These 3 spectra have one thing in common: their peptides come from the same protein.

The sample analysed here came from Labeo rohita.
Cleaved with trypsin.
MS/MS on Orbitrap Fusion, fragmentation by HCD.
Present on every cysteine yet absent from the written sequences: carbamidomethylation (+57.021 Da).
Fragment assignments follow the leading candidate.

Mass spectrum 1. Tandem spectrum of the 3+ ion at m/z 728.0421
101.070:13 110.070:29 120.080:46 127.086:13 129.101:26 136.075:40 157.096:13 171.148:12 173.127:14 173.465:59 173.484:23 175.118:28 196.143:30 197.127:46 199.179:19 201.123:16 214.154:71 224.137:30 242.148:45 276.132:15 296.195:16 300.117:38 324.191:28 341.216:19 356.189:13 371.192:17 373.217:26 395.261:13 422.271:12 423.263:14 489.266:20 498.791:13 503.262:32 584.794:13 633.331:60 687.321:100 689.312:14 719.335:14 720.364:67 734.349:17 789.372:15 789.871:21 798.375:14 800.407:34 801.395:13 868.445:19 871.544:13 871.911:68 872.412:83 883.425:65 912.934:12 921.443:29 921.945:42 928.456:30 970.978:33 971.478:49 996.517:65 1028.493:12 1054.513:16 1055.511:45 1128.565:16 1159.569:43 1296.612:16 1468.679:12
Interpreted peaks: y(1) 175.118 | y(3) 373.217 | y(5) 633.331 | y(6) 720.364 | y(7) 883.425 | y(8) 996.517 | y(9) 1159.569 | y(12)++ 734.349 | y(13)++ 798.375 | y(14)++ 871.911 | y(15)++ 921.443 | y(16)++ 970.978 | b(2) 242.148 | b(3) 341.216 | y(3)-NH3 356.189 | y(13)-H2O++ 789.372 | y(13)-NH3++ 789.871 | y(15)-NH3++ 912.934 | b(2)-H2O 224.137 | b(3)-NH3 324.191 | b(4)-H2O 422.271 | b(9)-H2O++ 503.262 | b(10)-H2O++ 584.794 | a(1) 101.070 | a(2) 214.154 | FQ internal 276.132 | immonium H 110.070 | immonium F 120.080 | immonium Y 136.075 | y(14)++ 13C 872.412 | y(15)++ 13C 921.945 | y(16)++ 13C 971.478
Proposed sequence: QLVVFQGNHYLYSPYPTR, near certain

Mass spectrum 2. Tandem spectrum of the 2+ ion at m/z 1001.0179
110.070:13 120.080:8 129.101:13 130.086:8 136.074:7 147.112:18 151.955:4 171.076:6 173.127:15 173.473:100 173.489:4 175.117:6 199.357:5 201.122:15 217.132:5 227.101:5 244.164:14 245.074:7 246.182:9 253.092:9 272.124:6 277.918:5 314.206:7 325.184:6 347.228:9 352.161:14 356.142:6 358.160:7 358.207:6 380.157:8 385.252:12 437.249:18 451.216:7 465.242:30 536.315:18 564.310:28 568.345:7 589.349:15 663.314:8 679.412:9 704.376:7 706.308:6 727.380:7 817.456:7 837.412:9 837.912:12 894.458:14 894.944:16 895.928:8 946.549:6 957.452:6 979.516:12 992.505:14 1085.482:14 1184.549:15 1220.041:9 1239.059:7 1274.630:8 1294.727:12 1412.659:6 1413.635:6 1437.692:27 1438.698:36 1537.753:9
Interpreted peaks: y(1) 147.112 | y(2) 246.182 | y(3) 347.228 | y(5) 589.349 | y(6) 704.376 | y(7) 817.456 | y(11) 1274.630 | y(12) 1437.692 | y(14)++ 837.412 | y(15)++ 894.944 | b(4) 465.242 | b(5) 564.310 | b(6) 727.380 | b(9) 1085.482 | b(10) 1184.549 | b(12) 1412.659 | y(1)-H2O 129.101 | y(1)-NH3 130.086 | a(4) 437.249 | a(5) 536.315 | precursor-NH3++ 992.505 | LTV internal 314.206 | VDH internal 352.161 | IDE internal 358.160 | immonium H 110.070 | immonium Y 136.074 | y(14)++ 13C 837.912 | y(12) 13C 1438.698
Proposed sequence: LVDHVYDDQVIDELTVK, near certain

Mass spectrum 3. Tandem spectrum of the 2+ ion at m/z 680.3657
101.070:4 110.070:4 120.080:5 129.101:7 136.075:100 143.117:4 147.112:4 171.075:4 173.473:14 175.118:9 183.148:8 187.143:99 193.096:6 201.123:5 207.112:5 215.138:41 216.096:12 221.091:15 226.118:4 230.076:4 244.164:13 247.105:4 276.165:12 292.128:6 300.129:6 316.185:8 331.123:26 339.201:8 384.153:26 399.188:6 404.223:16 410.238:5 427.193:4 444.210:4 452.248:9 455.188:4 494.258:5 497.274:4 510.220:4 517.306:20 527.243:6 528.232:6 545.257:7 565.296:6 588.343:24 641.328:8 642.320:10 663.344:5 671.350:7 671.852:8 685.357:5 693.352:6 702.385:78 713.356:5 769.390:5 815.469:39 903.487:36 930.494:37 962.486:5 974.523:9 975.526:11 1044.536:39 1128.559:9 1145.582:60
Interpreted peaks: y(1) 175.118 | y(2) 276.165 | y(3) 404.223 | y(4) 517.306 | y(5) 588.343 | y(6) 702.385 | y(7) 815.469 | y(8) 930.494 | y(9) 1044.536 | y(10) 1145.582 | b(2) 215.138 | b(3) 316.185 | b(5) 545.257 | y(6)-NH3 685.357 | y(10)-NH3 1128.559 | b(5)-H2O 527.243 | b(5)-NH3 528.232 | a(2) 187.143 | precursor-H2O++ 671.350 | precursor-NH3++ 671.852 | TN internal 216.096 | ND internal 230.076 | TND internal 331.123 | immonium Q 101.070
Proposed sequence: TLTNDINALQTR, near certain
Likely interfering peptide: YGYAPIQASYPK/2 at m/z 679.34, with y(1) 147.112 | b(2) 221.091 | y(2) 244.164 | b(3) 384.153 | b(4) 455.188 | y(4) 494.258 | y(5) 565.296 | y(6) 693.352 | y(8) 903.487 | y(9) 974.523

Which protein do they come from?
Dolichyl-diphosphooligosaccharide--protein glycosyltransferase subunit 1 (ROHU_012195, A0A498NHG3).

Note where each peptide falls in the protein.
QLVVFQGNHYLYSPYPTR (143-160), LVDHVYDDQVIDELTVK (346-362), TLTNDINALQTR (516-527).

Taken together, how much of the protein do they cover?
They account for 47 of the protein's 598 residues (8%).